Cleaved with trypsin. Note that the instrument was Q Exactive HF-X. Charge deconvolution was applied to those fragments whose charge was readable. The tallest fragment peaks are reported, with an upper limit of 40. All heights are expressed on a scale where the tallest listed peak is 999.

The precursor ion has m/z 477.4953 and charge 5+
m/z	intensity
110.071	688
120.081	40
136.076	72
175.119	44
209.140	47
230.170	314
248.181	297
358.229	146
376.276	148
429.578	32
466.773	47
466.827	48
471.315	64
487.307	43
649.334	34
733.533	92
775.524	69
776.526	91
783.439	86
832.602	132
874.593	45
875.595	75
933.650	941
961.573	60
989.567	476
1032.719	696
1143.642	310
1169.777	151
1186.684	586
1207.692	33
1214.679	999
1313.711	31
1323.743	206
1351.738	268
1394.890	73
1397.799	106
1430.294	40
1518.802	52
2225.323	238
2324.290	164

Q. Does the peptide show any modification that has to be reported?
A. Yes. To report: a TMT 6/10/11-plex tag on the N-terminus, a TMT 6/10/11-plex tag on K5, a TMT 6/10/11-plex tag on K13 and a TMT 6/10/11-plex tag on K14.

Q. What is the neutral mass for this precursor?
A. Computed: 2382.440 Da. Method: (m/z − 1.00728) × 5.

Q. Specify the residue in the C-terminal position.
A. Lysine [K].

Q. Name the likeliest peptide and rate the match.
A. (tmt)-EESGK(tmt)PGAHVTVK(tmt)K(tmt)
ID confidence: 0.99

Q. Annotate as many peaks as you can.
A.
- imm. H, 110.071
- intact tag, 230.170
- y1, 376.276
- y2, 733.533
- y3, 832.602
- y4, 933.650
- a5, 961.573
- b5, 989.567
- y5, 1032.719
- b7, 1143.642
- y6, 1169.777
- a8, 1186.684
- b8, 1214.679
- a9, 1323.743
- b9, 1351.738
- y9, 1394.890